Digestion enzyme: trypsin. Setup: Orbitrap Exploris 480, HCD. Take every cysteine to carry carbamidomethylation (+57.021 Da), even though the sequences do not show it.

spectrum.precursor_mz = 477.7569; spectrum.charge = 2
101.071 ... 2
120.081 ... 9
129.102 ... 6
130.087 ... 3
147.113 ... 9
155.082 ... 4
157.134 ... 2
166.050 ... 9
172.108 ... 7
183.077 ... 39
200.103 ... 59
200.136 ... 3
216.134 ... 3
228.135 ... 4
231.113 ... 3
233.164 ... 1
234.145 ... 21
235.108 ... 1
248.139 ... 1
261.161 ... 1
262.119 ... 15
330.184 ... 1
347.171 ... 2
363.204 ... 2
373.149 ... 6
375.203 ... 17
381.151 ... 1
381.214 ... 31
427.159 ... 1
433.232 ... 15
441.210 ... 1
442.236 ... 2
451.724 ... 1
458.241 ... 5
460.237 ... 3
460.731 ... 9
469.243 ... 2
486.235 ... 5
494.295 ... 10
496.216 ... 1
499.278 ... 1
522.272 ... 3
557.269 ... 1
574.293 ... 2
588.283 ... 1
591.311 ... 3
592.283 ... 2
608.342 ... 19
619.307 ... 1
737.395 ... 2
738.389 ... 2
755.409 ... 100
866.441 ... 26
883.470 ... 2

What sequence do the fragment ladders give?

Precursor record: m/z 477.7569 | charge 2+ | neutral mass 953.499 Da.

Start at 19.018 (water plus a proton) and follow the y series from the C-terminus:
y1 147.113: +128.095 = K
y2 234.145: +87.032 = S
y3 381.214: +147.069 = F
y4 494.295: +113.081 = L/I
y5 608.342: +114.047 = N
y6 755.409: +147.067 = F
y7 883.470: +128.061 = Q
From the last y ion up to MH+: 71.04 = A

Starting from a proton (1.007), the b series reads from the N-terminus:
b2 200.103: +199.096 = a gap, perhaps A + Q
b3 347.171: +147.068 = F
b5 574.293: +227.122 = a gap, perhaps A + R, or L/I + N, or Q + V
How far from the last b ion to MH+ minus water? 362.20 = unidentified residues

This spectrum was matched to AQFNIFSK, which has a computed mass of 953.497 Da. The mass differences alone cannot distinguish L from I.

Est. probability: 99%
Assignments:
y1 147.113
y2 234.145
y3 381.214
y4 494.295
y5 608.342
y6 755.409
y7 883.470
y7++ 442.236
b2 200.103
b3 347.171
b5 574.293
y1-H2O 129.102
y1-NH3 130.087
y2-H2O 216.134
y3-H2O 363.204
y5-NH3 591.311
y6-H2O 737.395
y6-NH3 738.389
y7-NH3 866.441
y7-H2O++ 433.232
b2-NH3 183.077
b5-NH3 557.269
a2 172.108
parent-NH3++ 469.243
int. NI 228.135
int. IF-CO 233.164
int. FS 235.108
int. IF 261.161
int. FN 262.119
int. FNI 375.203
int. FNIF 522.272
Q immonium 101.071
F immonium 120.081